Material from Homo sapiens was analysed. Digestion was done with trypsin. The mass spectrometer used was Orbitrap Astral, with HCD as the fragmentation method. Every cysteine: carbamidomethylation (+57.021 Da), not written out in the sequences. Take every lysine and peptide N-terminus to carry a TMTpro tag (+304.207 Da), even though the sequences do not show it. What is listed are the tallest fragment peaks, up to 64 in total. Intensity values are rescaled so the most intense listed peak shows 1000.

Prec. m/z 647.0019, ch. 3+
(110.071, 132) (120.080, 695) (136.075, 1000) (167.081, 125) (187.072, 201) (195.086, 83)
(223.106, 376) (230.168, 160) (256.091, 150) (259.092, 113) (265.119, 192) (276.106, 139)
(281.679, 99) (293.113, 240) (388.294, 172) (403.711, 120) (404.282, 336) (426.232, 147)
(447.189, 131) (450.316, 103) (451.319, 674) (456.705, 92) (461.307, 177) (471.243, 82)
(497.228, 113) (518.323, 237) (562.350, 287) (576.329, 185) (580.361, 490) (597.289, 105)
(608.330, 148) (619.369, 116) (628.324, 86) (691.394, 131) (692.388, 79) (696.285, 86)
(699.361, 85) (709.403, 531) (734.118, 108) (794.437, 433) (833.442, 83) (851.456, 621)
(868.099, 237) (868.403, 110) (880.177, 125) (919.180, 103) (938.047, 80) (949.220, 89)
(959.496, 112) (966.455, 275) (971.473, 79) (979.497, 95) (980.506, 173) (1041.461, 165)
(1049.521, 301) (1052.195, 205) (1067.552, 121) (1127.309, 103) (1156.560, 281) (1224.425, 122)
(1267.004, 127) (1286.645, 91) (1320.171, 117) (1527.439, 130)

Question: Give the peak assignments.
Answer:
mz,ion
451.319,y1 +K
580.361,y2 +E
709.403,y3 +E
959.496,y5 +SY
404.282,b1 +V
518.323,b2 +N
794.437,b4 +EF
851.456,b5 +G
980.506,b6 +E
562.350,y2-H2O
281.679,y2-H2O(2+)
691.394,y3-H2O
471.243,y5-H2O(2+)
833.442,b5-H2O
1049.521,b7-H2O
619.369,a3
187.072,internal GE
259.092,internal EE
265.119,internal YE-CO
293.113,internal YE
120.080,immonium F
136.075,immonium Y

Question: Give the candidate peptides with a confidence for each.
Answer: VNEFGESYEEK
Reliability: secure, 99%
Competing matches: none close

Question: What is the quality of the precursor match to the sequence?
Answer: Referenced to the computed m/z of 647.0029, the error is -1.5 ppm.

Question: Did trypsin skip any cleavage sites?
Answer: There are none.

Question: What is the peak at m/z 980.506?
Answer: m/z 980.506 is assigned as b6, that is, the first 6 residues (VNEFGE), charge 1+.